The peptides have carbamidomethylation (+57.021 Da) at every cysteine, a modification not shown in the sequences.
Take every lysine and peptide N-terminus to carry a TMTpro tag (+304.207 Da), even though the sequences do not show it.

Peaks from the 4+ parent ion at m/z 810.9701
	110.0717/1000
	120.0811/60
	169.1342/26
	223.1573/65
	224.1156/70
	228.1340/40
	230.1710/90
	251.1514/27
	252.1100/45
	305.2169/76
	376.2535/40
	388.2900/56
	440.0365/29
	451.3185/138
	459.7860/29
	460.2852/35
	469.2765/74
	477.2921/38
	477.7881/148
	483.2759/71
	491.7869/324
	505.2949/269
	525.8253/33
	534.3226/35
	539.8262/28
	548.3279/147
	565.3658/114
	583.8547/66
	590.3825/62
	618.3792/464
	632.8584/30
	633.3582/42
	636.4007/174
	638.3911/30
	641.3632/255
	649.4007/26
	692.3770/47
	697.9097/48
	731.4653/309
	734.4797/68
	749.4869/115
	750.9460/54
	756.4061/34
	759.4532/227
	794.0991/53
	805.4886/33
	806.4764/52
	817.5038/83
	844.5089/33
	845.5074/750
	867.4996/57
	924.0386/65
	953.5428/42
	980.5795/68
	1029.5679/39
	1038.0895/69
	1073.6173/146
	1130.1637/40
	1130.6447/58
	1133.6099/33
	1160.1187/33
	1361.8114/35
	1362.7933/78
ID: AEIINHLADLLTDQREEILLANK [99%]
Mods: only the fixed ones
Calculated mass: 3239.8375 Da
Error: +4.3 ppm
Matched intensity: 81%
Backbone bonds with an ion: 17 of 22
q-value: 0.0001
From protein: Delta-1-pyrroline-5-carboxylate synthase (Aldh18a1, Q9Z110)
Protein positions: 386-408
Measured neutral mass: 3239.851 Da
Residues the ladder does not order: T12-D13, Q14-E17
Peak annotations:
y1 451.32
y2 565.37
y3 636.40
y4 749.49
y10^2+ 759.45
y12^2+ 867.50
y13^2+ 924.04
y14^2+ 980.58
y15^2+ 1038.09
y16^2+ 1073.62
y17^2+ 1130.16
b1 376.25
b2 505.29
b3 618.38
b4 731.47
b5 845.51
b6^2+ 491.79
b7^2+ 548.33
b8^2+ 583.85
b9^2+ 641.36
b10^2+ 697.91
b17^2+ 1133.61
y10-NH3^2+ 750.95
y15-NH3^2+ 1029.57
b6-NH3^2+ 483.28
b9-NH3^2+ 632.86
a2 477.29
a3 590.38
precursor-H2O^4+ 806.48
internal-HL-CO 223.16
internal-NH-CO 224.12
internal-IN 228.13
internal-HL 251.15
internal-NH 252.11
immonium H 110.07
cleaved tag 305.22
b9-NH3^2+ isotope 633.36

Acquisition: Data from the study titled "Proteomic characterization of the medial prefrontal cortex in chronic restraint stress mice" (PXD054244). The sample was taken from Mus musculus. Sample conditions: material: medial prefrontal cortex. Enzyme used for proteolysis: trypsin. Measurements were performed with Orbitrap Fusion Lumos as the instrument.